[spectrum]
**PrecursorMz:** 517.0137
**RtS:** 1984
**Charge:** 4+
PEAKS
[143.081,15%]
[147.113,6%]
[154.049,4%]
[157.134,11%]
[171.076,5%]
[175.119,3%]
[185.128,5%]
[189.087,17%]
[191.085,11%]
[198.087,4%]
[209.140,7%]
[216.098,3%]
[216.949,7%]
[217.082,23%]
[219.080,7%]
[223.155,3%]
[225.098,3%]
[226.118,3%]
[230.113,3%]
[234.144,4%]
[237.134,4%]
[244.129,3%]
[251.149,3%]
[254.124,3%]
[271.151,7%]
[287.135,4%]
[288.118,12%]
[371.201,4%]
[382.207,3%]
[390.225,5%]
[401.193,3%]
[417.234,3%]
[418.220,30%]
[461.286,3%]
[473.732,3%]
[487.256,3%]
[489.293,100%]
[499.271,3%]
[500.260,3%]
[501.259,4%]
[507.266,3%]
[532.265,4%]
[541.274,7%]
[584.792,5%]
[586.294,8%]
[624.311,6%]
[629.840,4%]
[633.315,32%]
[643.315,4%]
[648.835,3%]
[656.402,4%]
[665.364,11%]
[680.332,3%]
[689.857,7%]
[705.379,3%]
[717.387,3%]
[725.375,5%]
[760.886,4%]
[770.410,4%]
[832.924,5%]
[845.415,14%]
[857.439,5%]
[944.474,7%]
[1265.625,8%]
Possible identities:
1. SEALGSAALPSHSSAISQHSK (99%)
Mods: none
Molecular formula: C86H141N27O32
Calculated monoisotopic mass: 2064.0236 Da
Bonds covered: 17 of 20
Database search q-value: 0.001
Observed mass: 2064.026 Da
Cleavage: one end was not made by the enzyme
Labelled peaks:
147.113: y1+
234.144: y2+
371.201: y3+
499.271: y4+
586.294: y5+
770.410: y7+
857.439: y8+
944.474: y9+
541.274: y10++
584.792: y11++
1265.625: y12+
633.315: y12++
689.857: y13++
725.375: y14++
760.886: y15++
832.924: y17++
217.082: b2+
288.118: b3+
532.265: y10-H2O++
624.311: y12-H2O++
189.087: a2+
198.087: internal GSA-H2O
216.098: internal GSA
230.113: internal SAA
287.135: internal GSAA

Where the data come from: The sample analysed here came from Mus musculus. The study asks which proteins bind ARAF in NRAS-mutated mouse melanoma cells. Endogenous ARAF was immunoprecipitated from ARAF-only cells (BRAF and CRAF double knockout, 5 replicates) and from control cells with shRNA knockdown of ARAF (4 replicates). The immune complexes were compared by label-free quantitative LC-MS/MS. Recorded for this sample: strain: NRAS-mutated mouse melanoma cells; material: cultured melanoma cells; medium: HAM F-12 with 10% fetal bovine serum; extract: anti-ARAF immunoprecipitation, on-bead tryptic digest. Protein cleavage by trypsin. Recorded with HCD fragmentation (instrument: Q Exactive HF-X).